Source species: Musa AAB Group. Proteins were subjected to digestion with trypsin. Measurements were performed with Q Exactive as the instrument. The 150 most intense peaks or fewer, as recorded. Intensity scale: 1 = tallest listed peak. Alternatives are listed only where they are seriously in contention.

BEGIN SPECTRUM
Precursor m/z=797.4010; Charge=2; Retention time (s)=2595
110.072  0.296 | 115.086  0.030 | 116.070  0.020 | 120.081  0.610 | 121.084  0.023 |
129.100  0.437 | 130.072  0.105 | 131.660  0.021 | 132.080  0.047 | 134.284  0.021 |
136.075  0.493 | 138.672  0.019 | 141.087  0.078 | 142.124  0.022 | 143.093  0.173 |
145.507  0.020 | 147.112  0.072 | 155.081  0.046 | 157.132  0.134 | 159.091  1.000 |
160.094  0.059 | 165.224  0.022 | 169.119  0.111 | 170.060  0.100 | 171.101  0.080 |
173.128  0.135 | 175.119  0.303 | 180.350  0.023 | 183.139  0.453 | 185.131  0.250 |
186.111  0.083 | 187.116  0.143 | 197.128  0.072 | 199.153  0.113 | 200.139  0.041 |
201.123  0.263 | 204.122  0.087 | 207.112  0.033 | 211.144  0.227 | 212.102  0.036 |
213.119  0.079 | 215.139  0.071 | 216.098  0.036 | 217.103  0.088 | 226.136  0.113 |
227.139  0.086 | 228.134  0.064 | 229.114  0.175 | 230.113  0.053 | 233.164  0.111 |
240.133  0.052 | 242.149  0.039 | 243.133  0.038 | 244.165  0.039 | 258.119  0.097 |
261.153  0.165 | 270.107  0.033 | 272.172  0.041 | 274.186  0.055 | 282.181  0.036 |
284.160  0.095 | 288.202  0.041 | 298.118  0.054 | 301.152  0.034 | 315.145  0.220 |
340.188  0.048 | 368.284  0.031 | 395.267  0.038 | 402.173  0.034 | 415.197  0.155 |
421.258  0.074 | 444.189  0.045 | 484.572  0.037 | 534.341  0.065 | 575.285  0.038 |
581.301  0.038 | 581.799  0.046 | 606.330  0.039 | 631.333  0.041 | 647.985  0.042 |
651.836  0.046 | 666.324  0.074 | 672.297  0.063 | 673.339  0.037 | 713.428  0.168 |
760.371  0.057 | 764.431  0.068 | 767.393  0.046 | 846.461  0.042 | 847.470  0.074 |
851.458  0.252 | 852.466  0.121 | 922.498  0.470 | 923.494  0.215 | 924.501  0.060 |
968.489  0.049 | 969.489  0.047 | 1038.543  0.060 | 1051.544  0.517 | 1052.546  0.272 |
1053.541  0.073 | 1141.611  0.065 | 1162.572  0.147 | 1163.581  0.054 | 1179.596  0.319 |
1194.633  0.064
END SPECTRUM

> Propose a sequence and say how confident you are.
DLWQEASETLFVR, probability 0.99

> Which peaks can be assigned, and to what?
120.081,F immonium
121.084,F immonium isotope
159.091,W immonium
160.094,W immonium isotope
175.119,y1
197.128,internal-TL-H2O
201.123,a2
215.139,internal-TL
229.114,b2
274.186,y2
315.145,internal-WQ
415.197,b3
421.258,y3
444.189,internal-WQE
534.341,y4
581.301,y10-H2O++
581.799,y10-NH3++
672.297,b5
764.431,y6
851.458,y7
852.466,y7 isotope
922.498,y8
923.494,y8 isotope
924.501,y8 2nd isotope
1051.544,y9
1052.546,y9 isotope
1053.541,y9 2nd isotope
1162.572,y10-NH3
1163.581,y10-NH3 isotope
1179.596,y10

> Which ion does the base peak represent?
The peak at m/z 159.091 belongs to W immonium, i.e. the immonium ion of tryptophan.

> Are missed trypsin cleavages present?
No missed cleavages.

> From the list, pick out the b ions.
b2, b3 and b5.

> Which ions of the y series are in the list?
y1, y2, y3, y4, y6, y7, y8, y9 and y10.